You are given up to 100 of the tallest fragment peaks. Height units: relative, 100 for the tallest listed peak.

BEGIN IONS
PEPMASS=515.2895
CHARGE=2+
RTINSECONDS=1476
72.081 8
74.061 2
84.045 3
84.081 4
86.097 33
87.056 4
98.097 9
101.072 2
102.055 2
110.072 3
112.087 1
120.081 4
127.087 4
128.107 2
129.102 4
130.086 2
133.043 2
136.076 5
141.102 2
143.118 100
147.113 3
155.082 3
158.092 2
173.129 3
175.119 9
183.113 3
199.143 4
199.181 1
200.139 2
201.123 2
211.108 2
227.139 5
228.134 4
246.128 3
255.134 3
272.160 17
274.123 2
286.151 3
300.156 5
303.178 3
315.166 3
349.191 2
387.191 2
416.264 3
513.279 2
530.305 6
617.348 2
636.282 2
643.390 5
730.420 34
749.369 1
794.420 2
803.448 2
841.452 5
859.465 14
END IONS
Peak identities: y1 +R = 175.119, y2 +Q = 303.178, y3 +I = 416.264, y4 +N = 530.305, y5 +L = 643.390, y6 +S = 730.420, y7 +E = 859.465, b2 +(+57.02)-LE = 300.156, b3 +S = 387.191, y1-NH3 = 158.092, y2-NH3 = 286.151, y4-NH3 = 513.279, y7-H2O = 841.452, a1 = 143.118, a2 = 272.160, SL-CO internal = 173.129, SL-H2O internal = 183.113, LN-CO internal = 200.139, SL internal = 201.123, LN internal = 228.134, SLN internal = 315.166, immonium E-H2O = 84.045, immonium L/I = 86.097, immonium N = 87.056, immonium Q = 101.072, immonium E = 102.055, immonium R-NH3 = 112.087
Likeliest peptide: (+57.02)-LESLNIQR (very likely, 90%)
Precursor error: +2.9 ppm; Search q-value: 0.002; Protein match: Eukaryotic translation initiation factor 3 subunit A (EIF3A, Q14152); Residues whose order the peaks leave open: none

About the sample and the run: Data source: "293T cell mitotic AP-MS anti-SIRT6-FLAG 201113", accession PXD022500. Organism(s): Homo sapiens. The sample: strain: HEK293T; material: cells; treatment: paclitaxel (mitotic arrest); time: mitosis; medium: DMEM with 10% fetal bovine serum; extract: anti-FLAG immunoprecipitation, in-gel digest. Digest: trypsin. MS2 spectra: HCD, acquired on Q Exactive HF.